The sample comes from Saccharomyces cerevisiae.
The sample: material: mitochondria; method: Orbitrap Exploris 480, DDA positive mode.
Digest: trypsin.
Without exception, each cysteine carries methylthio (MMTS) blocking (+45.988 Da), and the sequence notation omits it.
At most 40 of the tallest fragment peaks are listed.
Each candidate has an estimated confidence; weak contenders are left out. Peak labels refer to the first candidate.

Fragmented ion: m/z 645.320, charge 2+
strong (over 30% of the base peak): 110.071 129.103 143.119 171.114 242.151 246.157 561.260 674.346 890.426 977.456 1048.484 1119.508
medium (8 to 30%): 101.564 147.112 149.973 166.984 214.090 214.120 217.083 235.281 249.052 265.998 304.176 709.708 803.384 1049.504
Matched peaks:
- 246.16: y2
- 561.26: y5
- 674.35: y6
- 803.38: y7
- 890.43: y8
- 977.46: y9
- 1048.48: y10
- 1119.51: y11
- 171.11: b2
- 242.15: b3
- 143.12: a2
- 214.12: int(AAA)
- 217.08: int(SE)
Sequence: VAAASSEIEADAR
Posterior probability: 99%
PTMs: none
Elemental formula: C52H88N16O22
Theoretical neutral mass: 1288.6259 Da
Share of listed intensity explained: 65%
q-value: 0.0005
Protein match: Homoaconitase, mitochondrial (LYS4, P49367)
Location: 375-387
Taxon: Saccharomyces cerevisiae
Neutral mass: 1288.625 Da
Cleavage: one end was not made by the enzyme
Order taken from the database: V1-A2, E9-D11, A12-R13